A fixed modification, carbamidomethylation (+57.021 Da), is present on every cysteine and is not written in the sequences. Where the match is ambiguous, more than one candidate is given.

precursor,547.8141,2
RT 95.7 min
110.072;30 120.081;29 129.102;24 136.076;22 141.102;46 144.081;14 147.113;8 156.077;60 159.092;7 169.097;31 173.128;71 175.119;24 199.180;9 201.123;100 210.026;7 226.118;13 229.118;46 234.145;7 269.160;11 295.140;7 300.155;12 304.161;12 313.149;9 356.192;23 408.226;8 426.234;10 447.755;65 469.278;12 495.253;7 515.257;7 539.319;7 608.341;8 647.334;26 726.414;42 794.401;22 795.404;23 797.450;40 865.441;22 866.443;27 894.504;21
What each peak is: b2 = 201.123; a2 = 173.128; y9++ = 447.755; y1 = 156.077; PA-CO internal = 141.102; y7 = 726.414; y8 = 797.450; PA internal = 169.097; immonium H = 110.072; y3 = 356.192; y9 = 894.504; PAG internal = 226.118; y4 = 469.278; y2 = 269.160; b5 = 426.234; PAGS internal = 313.149; b5-H2O = 408.226; b7-H2O = 608.341; PAGSLI internal = 539.319; b6-H2O = 495.253
Possible peptides: {"SLPAGSLISLH": "99%"}
Modified residues: none | Elemental formula: C49H83N13O15 | Mass error: +0.4 ppm | Matched intensity: 63% | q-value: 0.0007 | Precursor neutral mass: 1093.614 Da

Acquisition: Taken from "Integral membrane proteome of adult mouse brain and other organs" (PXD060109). Sample: Mus musculus. Experimental condition: genotype: wild type; material: kidney; extract: integral membrane fraction (carbonate-extracted); time: adult. The peptides come from proteins digested with trypsin.